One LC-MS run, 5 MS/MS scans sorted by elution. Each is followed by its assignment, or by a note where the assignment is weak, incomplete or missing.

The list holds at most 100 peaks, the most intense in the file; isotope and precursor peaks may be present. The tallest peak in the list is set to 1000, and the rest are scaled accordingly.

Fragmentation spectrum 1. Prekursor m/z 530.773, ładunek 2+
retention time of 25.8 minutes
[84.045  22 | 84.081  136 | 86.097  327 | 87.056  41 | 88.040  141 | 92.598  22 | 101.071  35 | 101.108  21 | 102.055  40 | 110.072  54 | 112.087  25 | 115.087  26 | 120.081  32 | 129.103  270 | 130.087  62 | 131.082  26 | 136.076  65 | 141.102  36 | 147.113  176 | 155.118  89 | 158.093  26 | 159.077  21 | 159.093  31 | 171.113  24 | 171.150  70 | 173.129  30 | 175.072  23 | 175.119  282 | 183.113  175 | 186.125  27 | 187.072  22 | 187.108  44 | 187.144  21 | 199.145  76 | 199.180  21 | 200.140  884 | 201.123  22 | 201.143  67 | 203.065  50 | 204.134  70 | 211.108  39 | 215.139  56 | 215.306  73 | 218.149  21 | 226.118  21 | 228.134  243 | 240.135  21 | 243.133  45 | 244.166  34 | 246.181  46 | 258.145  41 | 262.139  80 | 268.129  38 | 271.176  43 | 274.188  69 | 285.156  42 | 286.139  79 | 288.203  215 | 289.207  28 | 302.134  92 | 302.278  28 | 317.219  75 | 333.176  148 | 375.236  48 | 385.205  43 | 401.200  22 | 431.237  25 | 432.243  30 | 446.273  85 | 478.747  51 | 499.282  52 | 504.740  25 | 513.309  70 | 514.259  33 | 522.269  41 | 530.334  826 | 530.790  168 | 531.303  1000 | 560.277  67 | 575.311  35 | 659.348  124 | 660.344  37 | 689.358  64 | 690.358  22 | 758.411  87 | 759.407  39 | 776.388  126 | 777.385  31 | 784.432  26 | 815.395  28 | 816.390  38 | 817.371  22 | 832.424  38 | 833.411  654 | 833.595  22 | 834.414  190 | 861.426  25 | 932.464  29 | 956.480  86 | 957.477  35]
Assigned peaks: 175.119 -> y1, 274.188 -> y2, 375.236 -> y3, 446.273 -> y4, 575.311 -> y5, 689.358 -> y6, 776.388 -> y7, 833.411 -> y8, 228.134 -> b2, 285.156 -> b3, 158.093 -> y1-NH3, 815.395 -> y8-H2O, 816.390 -> y8-NH3, 211.108 -> b2-NH3, 268.129 -> b3-NH3, 87.056 -> a1, 200.140 -> a2, 171.113 -> LG internal, 173.129 -> TV-CO internal, 183.113 -> TV-H2O internal, 201.123 -> TV internal, 240.135 -> LGS-H2O internal, 258.145 -> LGS internal, 302.134 -> Q[+0.9840]AT internal, 401.200 -> Q[+0.9840]ATV internal, 86.097 -> L/I immonium, 112.087 -> R-NH3 immonium, 201.143 -> a2 13C, 690.358 -> y6 13C, 777.385 -> y7 13C, 834.414 -> y8 13C
Possible peptides:
#1 NLGSNQ[+0.9840]ATVR (prob. 0.90)
#2 NLGSN[+0.9840]QATVR (prob. 0.10)
The peaks do not settle the modification site.
Modifications: deamidation on Q6
Calculated monoisotopic mass: 1059.5309 Da
Matched intensity: 40%
Backbone bonds with an ion: 8 of 9

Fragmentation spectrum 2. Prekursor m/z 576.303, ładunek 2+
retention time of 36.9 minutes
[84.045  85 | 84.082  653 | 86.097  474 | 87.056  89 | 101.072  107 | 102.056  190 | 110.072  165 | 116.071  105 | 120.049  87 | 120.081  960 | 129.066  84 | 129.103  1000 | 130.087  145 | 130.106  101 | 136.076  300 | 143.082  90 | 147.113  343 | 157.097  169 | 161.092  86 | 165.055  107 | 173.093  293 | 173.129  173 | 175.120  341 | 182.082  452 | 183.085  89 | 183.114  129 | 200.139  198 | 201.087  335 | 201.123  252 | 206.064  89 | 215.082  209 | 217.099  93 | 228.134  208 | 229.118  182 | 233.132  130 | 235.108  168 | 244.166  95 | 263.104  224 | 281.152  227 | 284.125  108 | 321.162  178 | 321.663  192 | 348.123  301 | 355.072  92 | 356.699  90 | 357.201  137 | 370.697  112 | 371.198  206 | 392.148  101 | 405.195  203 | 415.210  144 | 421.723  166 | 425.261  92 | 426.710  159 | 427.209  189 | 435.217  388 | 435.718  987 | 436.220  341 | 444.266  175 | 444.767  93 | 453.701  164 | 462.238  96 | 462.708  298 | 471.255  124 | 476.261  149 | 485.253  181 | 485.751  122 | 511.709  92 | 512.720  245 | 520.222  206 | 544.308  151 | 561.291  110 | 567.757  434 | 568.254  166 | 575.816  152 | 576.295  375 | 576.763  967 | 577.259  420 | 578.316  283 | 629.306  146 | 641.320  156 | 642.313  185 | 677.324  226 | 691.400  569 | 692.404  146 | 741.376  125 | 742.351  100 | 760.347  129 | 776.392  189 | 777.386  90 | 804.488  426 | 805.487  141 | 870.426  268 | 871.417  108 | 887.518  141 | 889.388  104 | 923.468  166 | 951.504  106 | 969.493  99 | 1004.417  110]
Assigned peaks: 175.120 -> y1, 425.261 -> y3, 578.316 -> y4, 691.400 -> y5, 804.488 -> y6, 476.261 -> y7++, 201.087 -> b2, 348.123 -> b3, 561.291 -> y4-NH3, 281.152 -> y4-NH3++, 887.518 -> y7-CH4SO, 444.266 -> y7-CH4SO++, 284.125 -> b3-CH4SO, 173.093 -> a2, 544.308 -> p-CH4SO++, 84.045 -> E-H2O immonium, 86.097 -> L/I immonium, 102.056 -> E immonium, 110.072 -> H immonium, 444.767 -> y7-CH4SO++ 13C, 692.404 -> y5 13C, 805.487 -> y6 13C
Possible peptides:
#1 AEM[+15.9949]ILH[+15.9949]LHR (prob. 0.90)
Modifications: oxidation on M3 and oxidation on H6
Calculated monoisotopic mass: 1150.5917 Da
Matched intensity: 23%
Backbone bonds with an ion: 6 of 8

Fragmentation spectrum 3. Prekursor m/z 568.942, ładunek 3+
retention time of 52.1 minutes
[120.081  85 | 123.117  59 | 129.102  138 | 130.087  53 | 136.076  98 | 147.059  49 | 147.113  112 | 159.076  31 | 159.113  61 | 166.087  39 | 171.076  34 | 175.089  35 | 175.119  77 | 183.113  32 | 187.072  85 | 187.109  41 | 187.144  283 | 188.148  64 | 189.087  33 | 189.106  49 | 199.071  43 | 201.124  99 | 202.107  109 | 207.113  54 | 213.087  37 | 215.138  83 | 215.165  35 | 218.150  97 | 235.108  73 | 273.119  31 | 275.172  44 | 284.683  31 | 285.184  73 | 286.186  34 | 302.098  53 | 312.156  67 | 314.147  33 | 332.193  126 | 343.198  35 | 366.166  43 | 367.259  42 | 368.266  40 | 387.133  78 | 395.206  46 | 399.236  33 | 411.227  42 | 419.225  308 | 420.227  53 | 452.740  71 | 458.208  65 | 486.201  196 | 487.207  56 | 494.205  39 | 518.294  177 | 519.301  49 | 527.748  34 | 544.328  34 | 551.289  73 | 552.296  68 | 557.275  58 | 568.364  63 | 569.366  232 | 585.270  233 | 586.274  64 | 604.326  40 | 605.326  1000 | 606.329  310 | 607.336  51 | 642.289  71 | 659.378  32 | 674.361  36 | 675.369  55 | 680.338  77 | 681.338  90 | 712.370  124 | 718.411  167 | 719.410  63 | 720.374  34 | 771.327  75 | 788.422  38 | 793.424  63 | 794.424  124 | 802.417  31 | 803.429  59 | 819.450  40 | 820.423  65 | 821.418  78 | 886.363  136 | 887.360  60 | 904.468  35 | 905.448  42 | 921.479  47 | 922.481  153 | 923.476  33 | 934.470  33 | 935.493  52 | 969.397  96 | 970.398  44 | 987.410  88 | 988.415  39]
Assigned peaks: 147.113 -> y1, 218.150 -> y2, 275.172 -> y3, 332.193 -> y4, 419.225 -> y5, 518.294 -> y6, 605.326 -> y7, 718.411 -> y8, 819.450 -> y9, 387.133 -> b3, 486.201 -> b4, 585.270 -> b5, 642.289 -> b6, 771.327 -> b7, 886.363 -> b8, 987.410 -> b9, 129.102 -> y1-H2O, 130.087 -> y1-NH3, 201.124 -> y2-NH3, 969.397 -> b9-H2O, 147.059 -> a1, 458.208 -> a4, 557.275 -> a5, 159.076 -> GE-CO internal, 159.113 -> SV-CO internal, 187.072 -> GE internal, 187.109 -> SV internal, 187.144 -> TI-CO internal, 213.087 -> PD internal, 215.138 -> TI internal, 273.119 -> SGGA internal, 302.098 -> GED internal, 312.156 -> PDV internal, 411.227 -> PDVV internal, 188.148 -> TI-CO internal 13C, 420.227 -> y5 13C, 487.207 -> b4 13C, 519.301 -> y6 13C, 586.274 -> b5 13C, 606.329 -> y7 13C, 607.336 -> y7 13C2, 719.410 -> y8 13C, 887.360 -> b8 13C, 970.398 -> b9-H2O 13C, 988.415 -> b9 13C
Possible peptides:
#1 C[+71.0371]PDVVGEDTISVSGGAK (prob. 0.70)

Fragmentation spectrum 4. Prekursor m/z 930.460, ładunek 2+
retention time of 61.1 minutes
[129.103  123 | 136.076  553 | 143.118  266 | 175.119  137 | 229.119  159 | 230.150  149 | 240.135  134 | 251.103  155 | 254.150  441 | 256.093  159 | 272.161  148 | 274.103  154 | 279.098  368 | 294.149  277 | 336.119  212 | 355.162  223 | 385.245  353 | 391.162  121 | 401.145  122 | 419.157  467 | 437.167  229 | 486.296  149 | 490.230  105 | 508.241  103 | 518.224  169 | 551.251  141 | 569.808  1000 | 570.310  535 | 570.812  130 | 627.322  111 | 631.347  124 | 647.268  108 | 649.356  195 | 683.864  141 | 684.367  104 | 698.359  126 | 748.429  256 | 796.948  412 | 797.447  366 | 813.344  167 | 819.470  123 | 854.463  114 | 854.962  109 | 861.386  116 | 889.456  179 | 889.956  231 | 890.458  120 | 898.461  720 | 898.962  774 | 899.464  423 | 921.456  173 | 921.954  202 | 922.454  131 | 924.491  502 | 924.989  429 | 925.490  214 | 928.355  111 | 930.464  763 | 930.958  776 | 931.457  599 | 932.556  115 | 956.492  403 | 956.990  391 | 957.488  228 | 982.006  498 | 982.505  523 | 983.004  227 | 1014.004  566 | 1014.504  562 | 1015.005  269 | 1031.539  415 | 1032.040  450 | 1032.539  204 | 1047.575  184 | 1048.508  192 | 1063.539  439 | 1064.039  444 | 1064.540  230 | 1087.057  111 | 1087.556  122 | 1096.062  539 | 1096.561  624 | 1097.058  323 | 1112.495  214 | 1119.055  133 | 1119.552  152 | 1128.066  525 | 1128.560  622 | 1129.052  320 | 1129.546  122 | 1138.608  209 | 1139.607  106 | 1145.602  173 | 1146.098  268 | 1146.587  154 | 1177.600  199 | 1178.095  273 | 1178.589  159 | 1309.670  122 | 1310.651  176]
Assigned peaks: 294.149 -> y2, 551.251 -> y4, 813.344 -> y6, 1112.495 -> y9, 272.161 -> b2, 385.245 -> b3, 486.296 -> b4, 649.356 -> b5, 748.429 -> b6, 819.470 -> b7, 1047.575 -> b9, 1309.670 -> b11, 129.103 -> y1-H2O, 230.150 -> y2-CH4SO, 254.150 -> b2-H2O, 631.347 -> b5-H2O, 898.461 -> p-CH4SO++, 921.456 -> p-H2O++, 930.464 -> p++, 391.162 -> FDQ internal, 136.076 -> Y immonium, 898.962 -> p-CH4SO++ 13C, 899.464 -> p-CH4SO++ 13C2, 921.954 -> p-H2O++ 13C, 922.454 -> p-H2O++ 13C2, 930.958 -> p++ 13C, 931.457 -> p++ 13C2
Possible peptides:
#1 EK[+14.0157]LTYVALDFDQEM[+15.9949]K (prob. 0.60)
#2 E[+14.0157]KLTYVALDFDQEM[+15.9949]K (prob. 0.30)
The peaks do not settle the modification site.

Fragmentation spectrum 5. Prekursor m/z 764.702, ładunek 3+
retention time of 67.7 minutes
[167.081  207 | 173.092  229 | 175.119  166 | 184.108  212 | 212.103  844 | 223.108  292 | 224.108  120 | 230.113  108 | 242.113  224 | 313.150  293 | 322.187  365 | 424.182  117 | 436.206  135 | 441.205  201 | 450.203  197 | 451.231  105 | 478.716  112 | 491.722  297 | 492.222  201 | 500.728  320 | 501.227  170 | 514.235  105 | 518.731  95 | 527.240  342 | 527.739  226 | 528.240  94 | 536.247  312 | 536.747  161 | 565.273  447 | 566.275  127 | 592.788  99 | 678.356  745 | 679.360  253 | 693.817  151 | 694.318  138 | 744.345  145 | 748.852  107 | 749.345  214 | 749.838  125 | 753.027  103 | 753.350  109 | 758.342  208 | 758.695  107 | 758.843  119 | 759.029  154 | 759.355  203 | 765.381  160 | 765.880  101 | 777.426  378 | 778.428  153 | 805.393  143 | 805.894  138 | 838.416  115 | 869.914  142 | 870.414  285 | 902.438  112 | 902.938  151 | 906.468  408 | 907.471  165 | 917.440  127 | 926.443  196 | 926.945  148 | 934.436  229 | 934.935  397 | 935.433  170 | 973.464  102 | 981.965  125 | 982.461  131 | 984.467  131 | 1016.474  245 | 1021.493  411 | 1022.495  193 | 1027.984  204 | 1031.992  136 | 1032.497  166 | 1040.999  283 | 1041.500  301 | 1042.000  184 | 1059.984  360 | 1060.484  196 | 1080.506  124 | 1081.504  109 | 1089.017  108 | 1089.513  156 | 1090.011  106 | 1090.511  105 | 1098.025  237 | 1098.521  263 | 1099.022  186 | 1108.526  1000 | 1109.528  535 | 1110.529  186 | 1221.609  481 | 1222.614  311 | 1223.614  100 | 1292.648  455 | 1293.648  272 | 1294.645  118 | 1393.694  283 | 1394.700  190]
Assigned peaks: -
Possible peptides: unknown

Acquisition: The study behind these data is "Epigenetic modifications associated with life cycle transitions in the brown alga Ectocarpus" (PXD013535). Species: Ectocarpus siliculosus. Recorded for this sample: strain: Ec32; material: histones from isolated nuclei; extract: acid-extracted histones, SDS-PAGE gel band, protease digest. Peptides were generated by digestion with trypsin. Fragmentation: HCD; instrument: Q Exactive HF-X.